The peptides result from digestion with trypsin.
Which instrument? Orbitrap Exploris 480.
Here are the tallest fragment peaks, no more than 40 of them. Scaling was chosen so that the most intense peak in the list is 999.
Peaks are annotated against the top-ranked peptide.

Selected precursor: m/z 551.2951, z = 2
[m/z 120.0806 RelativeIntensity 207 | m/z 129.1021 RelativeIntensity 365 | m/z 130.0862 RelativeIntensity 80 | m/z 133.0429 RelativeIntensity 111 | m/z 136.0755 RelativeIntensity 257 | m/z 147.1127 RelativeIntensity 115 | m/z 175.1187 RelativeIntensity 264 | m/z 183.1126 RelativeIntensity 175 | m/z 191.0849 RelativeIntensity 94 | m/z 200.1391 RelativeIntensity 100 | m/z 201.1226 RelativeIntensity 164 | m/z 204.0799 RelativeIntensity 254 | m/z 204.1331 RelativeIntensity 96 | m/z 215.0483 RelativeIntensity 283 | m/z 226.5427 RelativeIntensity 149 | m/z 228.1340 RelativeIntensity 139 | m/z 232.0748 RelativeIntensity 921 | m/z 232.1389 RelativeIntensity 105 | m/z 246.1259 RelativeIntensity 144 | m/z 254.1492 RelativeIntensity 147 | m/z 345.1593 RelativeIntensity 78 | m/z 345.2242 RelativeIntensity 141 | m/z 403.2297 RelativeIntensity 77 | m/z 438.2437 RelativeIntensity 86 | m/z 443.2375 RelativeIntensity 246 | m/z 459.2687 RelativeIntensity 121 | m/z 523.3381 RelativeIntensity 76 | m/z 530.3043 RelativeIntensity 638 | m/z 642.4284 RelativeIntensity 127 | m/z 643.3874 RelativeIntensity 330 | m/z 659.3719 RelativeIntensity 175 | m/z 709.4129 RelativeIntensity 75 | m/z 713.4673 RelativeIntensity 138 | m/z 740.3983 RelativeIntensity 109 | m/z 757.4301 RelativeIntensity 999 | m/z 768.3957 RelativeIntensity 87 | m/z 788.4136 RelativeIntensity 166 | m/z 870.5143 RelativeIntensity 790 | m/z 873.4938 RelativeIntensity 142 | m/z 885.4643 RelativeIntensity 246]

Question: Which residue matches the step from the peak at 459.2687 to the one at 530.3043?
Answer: Between the peaks lies a gap of 71.0356, matching alanine (A), for which the residue mass is 71.0371.

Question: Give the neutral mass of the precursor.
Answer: Neutral mass = 2 × (m/z − 1.00728) = 1100.576 Da.

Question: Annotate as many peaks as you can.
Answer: y1 +R (175.1187), y2 +G (232.1389), y3 +L (345.2242), y4 +N (459.2687), y5 +A (530.3043), y6 +I (643.3874), y7 +N (757.4301), y8 +I (870.5143), b2 +AC[Carbamidomethyl] (232.0748), b3 +I (345.1593), y7-NH3 (740.3983), a2 (204.0799), int. IN-CO (200.1391), int. IN (228.1340), imm. C(cam) (133.0429)

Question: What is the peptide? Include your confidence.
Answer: AC[Carbamidomethyl]INIANLGR (99%)

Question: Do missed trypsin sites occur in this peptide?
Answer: Zero missed sites.

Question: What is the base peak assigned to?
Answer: m/z 757.4301 represents y7, namely the last 7 residues (NIANLGR), charge 1+.

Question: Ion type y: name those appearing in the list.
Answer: y1, y2, y3, y4, y5, y6, y7 and y8.